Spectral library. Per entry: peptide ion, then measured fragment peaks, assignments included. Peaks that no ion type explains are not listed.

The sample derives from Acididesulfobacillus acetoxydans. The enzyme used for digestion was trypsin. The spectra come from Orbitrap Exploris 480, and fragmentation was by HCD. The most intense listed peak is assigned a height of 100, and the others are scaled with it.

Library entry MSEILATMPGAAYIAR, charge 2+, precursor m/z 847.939
102.056 10 imm E
104.054 8 imm M
175.120 11 y1
201.072 5 b2-H2O
217.084 7 internal SE
219.081 9 b2
330.114 13 b3-H2O
330.166 12 internal SEI
348.125 35 b3
433.213 10 a4
461.208 14 b4
730.384 6 y14-NH3++
818.456 100 y8
949.503 30 y9
1050.553 33 y10
1121.577 43 y11
1234.662 25 y12
Est. probability: 99%